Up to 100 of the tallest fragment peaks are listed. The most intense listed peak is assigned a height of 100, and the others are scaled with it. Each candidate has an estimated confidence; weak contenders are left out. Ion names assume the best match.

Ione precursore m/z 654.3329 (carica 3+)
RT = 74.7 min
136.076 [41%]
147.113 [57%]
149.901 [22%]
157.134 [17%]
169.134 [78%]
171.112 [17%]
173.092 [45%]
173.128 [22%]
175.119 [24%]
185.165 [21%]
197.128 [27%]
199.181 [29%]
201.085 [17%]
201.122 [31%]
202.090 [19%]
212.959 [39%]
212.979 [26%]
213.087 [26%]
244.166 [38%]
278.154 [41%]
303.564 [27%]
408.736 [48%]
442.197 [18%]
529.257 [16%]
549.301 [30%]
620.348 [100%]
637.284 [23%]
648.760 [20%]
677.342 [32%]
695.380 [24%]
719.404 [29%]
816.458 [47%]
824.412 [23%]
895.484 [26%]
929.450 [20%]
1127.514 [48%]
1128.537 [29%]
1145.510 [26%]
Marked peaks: 147.113 y1; 278.154 y2; 549.301 y5; 620.348 y6; 719.404 y7; 816.458 y8; 408.736 y8^2+; 824.412 y15^2+; 201.085 b2; 929.450 b8; 1145.510 b10; 677.342 b6-H2O; 1127.514 b10-H2O; 173.092 a2; 169.134 internal-PV-CO; 171.112 internal-VA; 173.128 internal-SI-CO; 197.128 internal-PV; 201.122 internal-SI; 213.087 internal-DP; 529.257 internal-LMHF
Interpretation: EAILMHFSTDPVAASIMK (prob. 0.99)
Modified residues: none; Chemical formula: C87H141N21O26S2; Monoisotopic mass: 1959.9798 Da; Mass error: -1.5 ppm; Protein: UBX domain-containing protein 6 (UBXN6, Q2KIJ6); Residues: 143-160

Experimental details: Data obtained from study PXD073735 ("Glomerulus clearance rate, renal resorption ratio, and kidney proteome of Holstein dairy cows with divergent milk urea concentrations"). Organism: Bos taurus. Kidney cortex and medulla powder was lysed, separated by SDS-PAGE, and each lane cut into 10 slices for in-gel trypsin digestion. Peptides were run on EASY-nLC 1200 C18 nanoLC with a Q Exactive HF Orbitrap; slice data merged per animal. Sample conditions: strain: German Holstein; material: kidney cortex and medulla; medium: total mixed ration, 15% crude protein. Peptides were produced with trypsin as the protease. What were the spectra measured on? Q Exactive HF.